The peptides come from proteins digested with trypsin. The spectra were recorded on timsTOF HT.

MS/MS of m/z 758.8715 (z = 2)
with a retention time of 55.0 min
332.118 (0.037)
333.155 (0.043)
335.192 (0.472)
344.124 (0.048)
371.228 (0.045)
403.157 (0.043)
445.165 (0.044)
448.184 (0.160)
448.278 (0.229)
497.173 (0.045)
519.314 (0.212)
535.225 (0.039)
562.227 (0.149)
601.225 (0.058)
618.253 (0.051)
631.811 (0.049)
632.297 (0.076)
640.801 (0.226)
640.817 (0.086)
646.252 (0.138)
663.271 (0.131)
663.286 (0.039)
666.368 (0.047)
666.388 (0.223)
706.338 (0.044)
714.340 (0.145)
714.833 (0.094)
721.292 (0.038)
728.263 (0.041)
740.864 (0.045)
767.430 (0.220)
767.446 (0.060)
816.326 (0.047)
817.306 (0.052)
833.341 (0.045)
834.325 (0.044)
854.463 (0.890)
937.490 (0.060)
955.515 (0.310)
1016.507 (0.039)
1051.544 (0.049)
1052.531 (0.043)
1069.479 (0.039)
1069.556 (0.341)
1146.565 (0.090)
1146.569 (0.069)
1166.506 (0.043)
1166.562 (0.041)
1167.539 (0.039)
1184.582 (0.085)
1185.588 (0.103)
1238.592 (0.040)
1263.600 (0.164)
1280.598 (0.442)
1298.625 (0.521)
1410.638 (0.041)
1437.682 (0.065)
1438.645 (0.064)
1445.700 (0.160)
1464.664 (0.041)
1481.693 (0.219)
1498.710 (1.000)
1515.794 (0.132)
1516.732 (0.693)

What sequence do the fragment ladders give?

The neutral mass is 1515.728 Da for the 2+ precursor at m/z 758.8715.

y ladder, read from the C-terminal end, beginning with water plus a proton (19.018):
y? 335.192: +316.174 = a stretch that the mass alone does not identify
y? 448.278: +113.086 = L/I
y? 519.314: +71.036 = A
y? 666.388: +147.074 = F
y? 767.430: +101.042 = T
y? 854.463: +87.033 = S
y? 955.515: +101.052 = T
y? 1069.556: +114.041 = N
y? 1184.582: +115.026 = D
y? 1298.625: +114.043 = N
y? 1445.700: +147.075 = F
What remains between the final y ion and the whole peptide (MH+)? 71.04 = A

Take a proton (1.007) as the start and read the b series from the N-terminus:
b? 333.155: +332.148 = a stretch that the mass alone does not identify
b? 448.184: +115.029 = D
b? 562.227: +114.043 = N
b? 663.271: +101.044 = T

Putting the steps together: AFNDNTSTFAL[316.174 Da]. This is not a full sequence. L = Leu or Ile.

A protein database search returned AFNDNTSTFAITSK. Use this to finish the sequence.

- TSK: calculated 316.175, observed 316.174
Whole peptide: calculated 1515.721 Da, measured 1515.728.

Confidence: 99%
Peak assignments:
335.192  y(3)
448.278  y(4)
519.314  y(5)
666.388  y(6)
767.430  y(7)
854.463  y(8)
955.515  y(9)
1069.556  y(10)
1184.582  y(11)
1298.625  y(12)
1445.700  y(13)
333.155  b(3)
448.184  b(4)
562.227  b(5)
663.271  b(6)
937.490  y(9)-H2O
1051.544  y(10)-H2O
1052.531  y(10)-NH3
1166.562  y(11)-H2O
1280.598  y(12)-H2O
640.817  y(12)-H2O²⁺
714.340  y(13)-H2O²⁺
714.833  y(13)-NH3²⁺
646.252  b(6)-NH3
833.341  b(8)-H2O
834.325  b(8)-NH3
1516.732  precursor
445.165  NDNT internal
1185.588  y(11) 13C